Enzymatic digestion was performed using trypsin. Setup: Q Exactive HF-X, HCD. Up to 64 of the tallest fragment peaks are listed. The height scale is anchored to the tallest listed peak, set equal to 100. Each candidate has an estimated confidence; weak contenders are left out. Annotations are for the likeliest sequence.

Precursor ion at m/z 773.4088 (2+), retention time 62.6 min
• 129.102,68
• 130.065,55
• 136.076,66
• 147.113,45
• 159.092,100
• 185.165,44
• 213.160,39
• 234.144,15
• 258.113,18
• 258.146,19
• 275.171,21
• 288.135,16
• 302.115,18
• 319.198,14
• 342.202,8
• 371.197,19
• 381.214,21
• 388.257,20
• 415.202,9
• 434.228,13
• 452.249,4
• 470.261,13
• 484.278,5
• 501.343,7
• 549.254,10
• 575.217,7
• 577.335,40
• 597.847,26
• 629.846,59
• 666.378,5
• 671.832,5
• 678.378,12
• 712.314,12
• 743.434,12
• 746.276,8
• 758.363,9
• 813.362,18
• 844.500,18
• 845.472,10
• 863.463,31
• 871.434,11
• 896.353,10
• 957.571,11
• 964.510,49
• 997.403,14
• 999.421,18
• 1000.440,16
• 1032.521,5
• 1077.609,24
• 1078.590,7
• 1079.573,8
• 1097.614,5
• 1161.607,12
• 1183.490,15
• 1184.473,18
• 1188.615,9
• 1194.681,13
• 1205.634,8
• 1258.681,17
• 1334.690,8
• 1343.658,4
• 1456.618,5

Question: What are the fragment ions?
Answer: y1-H2O+ at 129.10, y1+ at 147.11, immonium W at 159.09, y2-NH3+ at 258.15, y2+ at 275.17, b2+ at 288.14, int(PGM(ox)) at 302.12, y3+ at 388.26, int(PGM(ox)L) at 415.20, y4+ at 501.34, y11-CH4SO++ at 597.85, y11++ at 629.85, y6+ at 743.43, y7+ at 844.50, y8+ at 957.57, y11-CH4SO+ at 1194.68, y11+ at 1258.68

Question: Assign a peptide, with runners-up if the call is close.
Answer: WTPGM(ox)LTNQIIQK
Conf.: 98%